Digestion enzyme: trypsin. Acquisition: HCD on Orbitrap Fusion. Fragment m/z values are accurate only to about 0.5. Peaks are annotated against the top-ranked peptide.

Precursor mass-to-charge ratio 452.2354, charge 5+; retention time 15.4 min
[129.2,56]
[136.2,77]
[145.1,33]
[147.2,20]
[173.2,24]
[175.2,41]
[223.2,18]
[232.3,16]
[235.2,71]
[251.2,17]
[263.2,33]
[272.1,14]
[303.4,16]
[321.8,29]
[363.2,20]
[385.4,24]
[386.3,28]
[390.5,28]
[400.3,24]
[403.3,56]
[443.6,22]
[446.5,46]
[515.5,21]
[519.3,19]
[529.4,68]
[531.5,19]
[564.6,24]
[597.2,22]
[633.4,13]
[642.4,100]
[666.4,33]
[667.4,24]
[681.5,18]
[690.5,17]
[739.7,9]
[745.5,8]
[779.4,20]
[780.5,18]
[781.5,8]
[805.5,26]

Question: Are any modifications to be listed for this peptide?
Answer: No, none to report.

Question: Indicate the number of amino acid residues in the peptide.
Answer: Residue count: 19.

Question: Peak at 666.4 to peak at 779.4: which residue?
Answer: That is a gap of 113.0, so it matches leucine or isoleucine (L/I) (residue mass 113.1).

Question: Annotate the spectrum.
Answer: 136.2 = immonium Y; 175.2 = y1+; 145.1 = a2+; 666.4 = y5+; 173.2 = b2+; 779.4 = y6+; 519.3 = y4+; 303.4 = y2+; 739.7 = y12++

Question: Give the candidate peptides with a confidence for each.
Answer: TANKDHLVNAYNHLFESKR
Match probability: 0.99

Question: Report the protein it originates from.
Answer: Peptidyl-prolyl cis-trans isomerase FKBP3 (Fkbp3, Q62446), residues 53 to 71.

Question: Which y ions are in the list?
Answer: y1, y2, y4, y5, y6 and y12.

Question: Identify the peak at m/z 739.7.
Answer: m/z 739.7 is labelled y12++, which refers to the last 12 residues (VNAYNHLFESKR), charge 2+.

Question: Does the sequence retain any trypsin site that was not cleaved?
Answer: Missed after K4 and K18; count 2.